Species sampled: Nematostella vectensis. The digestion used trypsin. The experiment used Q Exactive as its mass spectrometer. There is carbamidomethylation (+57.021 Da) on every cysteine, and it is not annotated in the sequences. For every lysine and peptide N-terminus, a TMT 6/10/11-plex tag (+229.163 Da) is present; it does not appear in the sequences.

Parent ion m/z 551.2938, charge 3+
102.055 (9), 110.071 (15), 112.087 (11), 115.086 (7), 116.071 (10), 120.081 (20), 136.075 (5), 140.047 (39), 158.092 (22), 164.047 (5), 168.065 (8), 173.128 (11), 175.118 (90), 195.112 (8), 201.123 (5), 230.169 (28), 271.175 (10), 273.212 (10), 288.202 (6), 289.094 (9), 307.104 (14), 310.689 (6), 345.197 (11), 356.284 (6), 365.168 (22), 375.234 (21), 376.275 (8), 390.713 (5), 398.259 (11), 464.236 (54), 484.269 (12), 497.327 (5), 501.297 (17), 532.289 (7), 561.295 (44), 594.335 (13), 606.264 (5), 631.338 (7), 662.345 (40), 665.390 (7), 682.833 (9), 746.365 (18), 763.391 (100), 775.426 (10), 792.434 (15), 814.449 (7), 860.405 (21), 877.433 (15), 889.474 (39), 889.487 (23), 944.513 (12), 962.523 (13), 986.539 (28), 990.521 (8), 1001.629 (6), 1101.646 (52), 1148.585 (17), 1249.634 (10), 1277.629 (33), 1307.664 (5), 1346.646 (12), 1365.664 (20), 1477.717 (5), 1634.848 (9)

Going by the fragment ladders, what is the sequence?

In neutral form, the 3+ precursor at m/z 551.2938 has a mass of 1650.860 Da.

The y series goes from the C-terminus, and its starting value is water plus a proton (19.018):
y1 175.118: +156.100 = R
y2 288.202: +113.084 = L/I
y3 375.234: +87.032 = S
y 561.295: +186.061 = a gap (could be W, or A + D, or E + G, in either order)
y 662.345: +101.050 = T
y 775.426: +113.081 = L/I
y 889.474: +114.048 = N
y 1307.664: +418.190 = a stretch that the mass alone does not identify
Step from the last y ion to MH+: 344.20 = D with the terminal +229.16

Reading from the N-terminal end, the b series starts at a proton (1.007):
b1 345.197: +344.190 = D with the terminal +229.16
b2 501.297: +156.100 = R
b4 763.391: +262.094 = a gap (could be D + F, or M + M, in either order)
b5 877.433: +114.042 = N
b6 990.521: +113.088 = L/I
b8 1148.585: +158.064 = a gap (could be A + S, or G + T, in either order)
b9 1277.629: +129.044 = E
Gap between the last b ion and the whole peptide (MH+, less water): 356.23 = a stretch that the mass alone does not identify

Between the cleavages of b 1148.585 and y 561.295, by the precursor mass: 57.01 = G

Reading, N- to C-terminus: DR<262.094>NLTGESLR (unresolved stretches are given as masses). Each L may be isoleucine.

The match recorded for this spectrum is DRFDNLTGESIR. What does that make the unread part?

Gap 262.094 -> FD (262.095)
Calculated mass 1650.853 Da; observed 1650.860 Da.

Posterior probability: 99%
Labelled peaks:
| m/z | ion |
|---|---|
| 175.118 | y1 |
| 288.202 | y2 |
| 375.234 | y3 |
| 561.295 | y5 |
| 662.345 | y6 |
| 775.426 | y7 |
| 889.474 | y8 |
| 1307.664 | y11 |
| 345.197 | b1 |
| 501.297 | b2 |
| 763.391 | b4 |
| 877.433 | b5 |
| 990.521 | b6 |
| 1148.585 | b8 |
| 1277.629 | b9 |
| 682.833 | b10++ |
| 158.092 | y1-NH3 |
| 271.175 | y2-NH3 |
| 484.269 | b2-NH3 |
| 631.338 | b3-NH3 |
| 746.365 | b4-NH3 |
| 860.405 | b5-NH3 |
| 1346.646 | b10-H2O |
| 962.523 | a6 |
| 1249.634 | a9 |
| 173.128 | SI-CO internal |
| 201.123 | SI internal |
| 102.055 | imm(E) |
| 112.087 | imm(R-NH3) |
| 120.081 | imm(F) |
| 230.169 | cleaved tag |